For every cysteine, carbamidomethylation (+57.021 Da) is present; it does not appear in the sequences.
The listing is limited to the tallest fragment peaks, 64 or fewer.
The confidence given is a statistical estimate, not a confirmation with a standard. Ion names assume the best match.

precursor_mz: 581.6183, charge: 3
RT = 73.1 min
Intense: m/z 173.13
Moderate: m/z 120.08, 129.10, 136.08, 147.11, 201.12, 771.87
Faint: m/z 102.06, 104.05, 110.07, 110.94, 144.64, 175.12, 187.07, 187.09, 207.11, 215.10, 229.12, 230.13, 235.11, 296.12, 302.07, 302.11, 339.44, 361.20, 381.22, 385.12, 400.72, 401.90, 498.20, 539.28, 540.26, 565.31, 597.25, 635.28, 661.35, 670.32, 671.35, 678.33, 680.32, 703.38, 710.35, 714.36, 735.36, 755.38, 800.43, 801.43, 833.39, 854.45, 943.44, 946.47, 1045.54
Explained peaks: 147.11 -> y1 +K, 381.22 -> y3 +FS, 539.28 -> y5 +GT, 670.32 -> y6 +M, 833.39 -> y7 +Y, 946.47 -> y8 +I, 1045.54 -> y9 +V, 714.36 -> y13 2+, 771.87 -> y14 2+ +D, 201.12 -> b2 +SL, 129.10 -> y1-H2O, 173.13 -> a2, 207.11 -> internal FS-CO, 229.12 -> internal LD, 235.11 -> internal FS, 104.05 -> M immonium, 110.07 -> H immonium, 120.08 -> F immonium, 136.08 -> Y immonium
Possible sequences: {"SLDSTGHVIYMGTFSK": 0.99}
Modifications: none
Formula: C77H119N19O25S
Share of listed intensity explained: 67%
Bond coverage: 9 of 15
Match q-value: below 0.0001
From protein: Aminotransferase (BSQ49_05890, A0A3Q8C9J7)
Residues: 221-236
Taxon: Liquorilactobacillus hordei
Neutral mass: 1741.833 Da

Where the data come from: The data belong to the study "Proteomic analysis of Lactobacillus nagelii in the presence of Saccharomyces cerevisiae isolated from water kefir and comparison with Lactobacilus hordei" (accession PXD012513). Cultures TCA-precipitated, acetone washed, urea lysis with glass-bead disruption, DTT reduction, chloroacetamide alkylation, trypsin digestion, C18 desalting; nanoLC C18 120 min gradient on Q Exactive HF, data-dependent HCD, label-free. Conditions of this sample: organism: Liquorilactobacillus hordei; strain: TMW 1.1822; material: whole culture cells; treatment: none (single culture); time: 10 hour; medium: water kefir medium. The digestion used trypsin. Instrument used: Q Exactive HF. Fragmentation used: HCD.